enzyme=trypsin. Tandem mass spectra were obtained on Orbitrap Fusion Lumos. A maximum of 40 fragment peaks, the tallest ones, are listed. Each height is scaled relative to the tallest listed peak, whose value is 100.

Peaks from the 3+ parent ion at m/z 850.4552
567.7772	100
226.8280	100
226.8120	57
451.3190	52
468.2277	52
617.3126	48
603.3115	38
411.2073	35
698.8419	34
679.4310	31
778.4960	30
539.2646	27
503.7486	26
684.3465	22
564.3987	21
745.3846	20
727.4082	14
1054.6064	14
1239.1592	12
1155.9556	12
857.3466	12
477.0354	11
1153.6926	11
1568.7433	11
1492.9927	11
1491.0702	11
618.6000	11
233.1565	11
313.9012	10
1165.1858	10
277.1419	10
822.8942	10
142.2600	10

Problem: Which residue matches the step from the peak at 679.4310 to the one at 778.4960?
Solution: A difference of 99.0650 is observed; it matches valine (V), residue mass 99.0684.

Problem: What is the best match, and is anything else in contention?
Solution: {"[+304.2071]-N[+0.9840]TYHNAAGVYVFEVDLK[+304.2071]": 0.90}

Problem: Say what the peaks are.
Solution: b4(2+) = 411.2073 | y1 = 451.3190 | b5(2+) = 468.2277 | b6(2+) = 503.7486 | b7(2+) = 539.2646 | y2 = 564.3987 | b8(2+) = 567.7772 | b9(2+) = 617.3126 | y3 = 679.4310 | b3 = 684.3465 | b10(2+) = 698.8419 | y4 = 778.4960 | y6 = 1054.6064

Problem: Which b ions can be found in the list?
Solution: b3, b4, b5, b6, b7, b8, b9 and b10.

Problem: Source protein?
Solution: Large ribosomal subunit protein uL23 (rplW, Q6MJ16), residues 14 to 30.

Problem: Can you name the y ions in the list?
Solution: y1, y2, y3, y4 and y6.